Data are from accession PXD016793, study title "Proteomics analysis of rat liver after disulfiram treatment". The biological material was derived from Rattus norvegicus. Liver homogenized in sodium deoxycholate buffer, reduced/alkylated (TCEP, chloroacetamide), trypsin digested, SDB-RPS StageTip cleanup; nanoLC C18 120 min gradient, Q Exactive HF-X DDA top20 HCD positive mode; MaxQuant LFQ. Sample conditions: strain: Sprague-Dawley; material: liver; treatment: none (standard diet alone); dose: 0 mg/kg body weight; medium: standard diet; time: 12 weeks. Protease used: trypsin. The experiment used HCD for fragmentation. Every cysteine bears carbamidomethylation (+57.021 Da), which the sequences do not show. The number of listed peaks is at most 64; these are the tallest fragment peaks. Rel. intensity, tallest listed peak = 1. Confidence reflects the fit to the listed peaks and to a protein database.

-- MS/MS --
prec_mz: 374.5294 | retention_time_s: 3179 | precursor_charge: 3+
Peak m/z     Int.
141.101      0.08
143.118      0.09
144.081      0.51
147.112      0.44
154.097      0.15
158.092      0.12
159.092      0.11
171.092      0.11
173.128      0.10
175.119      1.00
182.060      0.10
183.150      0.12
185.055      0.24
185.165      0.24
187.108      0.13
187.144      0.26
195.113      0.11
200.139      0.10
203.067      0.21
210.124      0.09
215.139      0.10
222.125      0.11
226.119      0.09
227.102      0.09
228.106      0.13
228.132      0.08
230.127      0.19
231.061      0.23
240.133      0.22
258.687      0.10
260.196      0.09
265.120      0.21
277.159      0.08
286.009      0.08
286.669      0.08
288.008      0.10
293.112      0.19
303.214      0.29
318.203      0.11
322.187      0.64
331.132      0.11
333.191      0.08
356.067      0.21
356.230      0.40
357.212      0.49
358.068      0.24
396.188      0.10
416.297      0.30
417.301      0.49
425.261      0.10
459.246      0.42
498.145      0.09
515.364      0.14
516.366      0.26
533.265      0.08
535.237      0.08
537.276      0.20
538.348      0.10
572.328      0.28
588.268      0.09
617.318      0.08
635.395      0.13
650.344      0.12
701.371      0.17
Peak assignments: y1 +R 175.12, y2 +F 322.19, y3 +H 459.25, y3(2+) 230.13, y4 +L 572.33, y4(2+) 286.67, y5 +E 701.37, y1-NH3 158.09, b2-H2O 240.13
Best candidate: EKYELHFR
ID confidence: 99%
Alternatives: none
Modified residues: none
Theoretical neutral mass: 1120.5665 Da
Mass error: -0.2 ppm
Explained intensity: 25%
Source protein: Solute carrier organic anion transporter family member 2B1 (Slco2b1, Q9JHI3)
Species: Rattus norvegicus
Precursor neutral mass: 1120.566 Da
Stretches of unproven order: E1-Y3